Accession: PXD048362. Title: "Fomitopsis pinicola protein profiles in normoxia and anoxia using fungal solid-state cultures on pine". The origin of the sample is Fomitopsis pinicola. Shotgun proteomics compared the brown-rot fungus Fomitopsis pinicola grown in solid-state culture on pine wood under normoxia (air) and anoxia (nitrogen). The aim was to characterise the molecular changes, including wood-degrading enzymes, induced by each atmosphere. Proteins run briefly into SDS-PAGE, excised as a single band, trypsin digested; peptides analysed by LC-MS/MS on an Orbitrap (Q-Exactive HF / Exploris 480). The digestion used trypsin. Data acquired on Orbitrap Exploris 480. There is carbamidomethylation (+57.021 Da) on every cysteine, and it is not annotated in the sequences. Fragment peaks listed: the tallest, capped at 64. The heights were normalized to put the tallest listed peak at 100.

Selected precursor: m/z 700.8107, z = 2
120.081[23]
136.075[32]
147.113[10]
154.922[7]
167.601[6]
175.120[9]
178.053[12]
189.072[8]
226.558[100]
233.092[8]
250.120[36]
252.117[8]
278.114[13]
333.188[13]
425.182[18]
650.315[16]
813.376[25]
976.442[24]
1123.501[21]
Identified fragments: 175.120 -> y1 +R | 333.188 -> y3 +TG | 650.315 -> y6 +TTD | 813.376 -> y7 +Y | 976.442 -> y8 +Y | 1123.501 -> y9 +F | 278.114 -> b2 +NY | 425.182 -> b3 +F | 250.120 -> a2 | 120.081 -> immonium F | 136.075 -> immonium Y
Assignment: NYFYYTTDTGR [confident]
Modifications: none
Monoisotopic mass: 1399.6044 Da
Bond coverage: 6 of 10
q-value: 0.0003
From protein: Vacuolar protein sorting/targeting protein 10 (FOMPIDRAFT_101305, S8F7V6)
Protein positions: 771-781
Measured neutral mass: 1399.607 Da
Stretches of unproven order: N1-Y2, T6-D8, T9-G10